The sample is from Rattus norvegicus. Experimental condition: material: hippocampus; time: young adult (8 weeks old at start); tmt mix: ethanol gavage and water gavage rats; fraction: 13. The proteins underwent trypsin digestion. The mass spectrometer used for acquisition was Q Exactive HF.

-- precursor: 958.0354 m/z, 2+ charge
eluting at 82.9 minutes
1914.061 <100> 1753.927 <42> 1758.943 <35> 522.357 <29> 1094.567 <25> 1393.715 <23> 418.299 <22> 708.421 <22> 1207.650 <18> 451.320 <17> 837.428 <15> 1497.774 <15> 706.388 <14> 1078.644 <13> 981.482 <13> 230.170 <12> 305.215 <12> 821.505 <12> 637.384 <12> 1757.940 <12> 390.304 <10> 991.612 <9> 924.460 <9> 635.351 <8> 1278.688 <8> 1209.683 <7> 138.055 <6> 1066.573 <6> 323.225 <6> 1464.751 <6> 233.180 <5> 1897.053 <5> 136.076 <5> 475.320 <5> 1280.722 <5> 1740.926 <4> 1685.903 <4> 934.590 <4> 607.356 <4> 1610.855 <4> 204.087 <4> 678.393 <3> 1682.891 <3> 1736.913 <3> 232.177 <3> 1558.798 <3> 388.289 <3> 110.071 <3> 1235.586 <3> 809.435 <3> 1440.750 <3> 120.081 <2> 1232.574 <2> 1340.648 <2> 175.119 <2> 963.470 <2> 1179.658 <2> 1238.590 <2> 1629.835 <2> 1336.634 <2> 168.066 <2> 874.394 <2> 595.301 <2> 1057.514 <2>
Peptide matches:
1. (+304.21)-IGC(+57.02)AMSGLIADAK(+304.21): near certain, 99%
Modifications: a TMTpro tag on the N-terminus, carbamidomethylation on C3 and a TMTpro tag on K13; Elemental formula: C70[13C]14H145N17[15N]4O24S2; Calculated monoisotopic mass: 1914.0564 Da; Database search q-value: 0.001; From protein: Proteasome subunit alpha type-5 (Psma5, P34064); Location: 74-86; Taxon: Rattus norvegicus; Neutral mass: 1914.056 Da; Termini: one end was not made by the enzyme; Residues whose order the peaks leave open: none
Identified fragments: y2 at 522.36; b8 at 1094.57; b11 at 1393.72; b1 at 418.30; y4 at 708.42; b9 at 1207.65; y1 at 451.32; b5 at 837.43; y12 at 1497.77; b4 at 706.39; y8 at 1078.64; b7 at 981.48; tag ion at 305.22; y5 at 821.51; y3 at 637.38; a1 at 390.30; y7 at 991.61; b6 at 924.46; b3 at 635.35; b10 at 1278.69; y9 at 1209.68; a8 at 1066.57; b12 at 1464.75; b2 at 475.32; y10 at 1280.72; y6 at 934.59; a3 at 607.36; a4 at 678.39; a5 at 809.44; y11 at 1440.75; b7-H2O at 963.47; a9 at 1179.66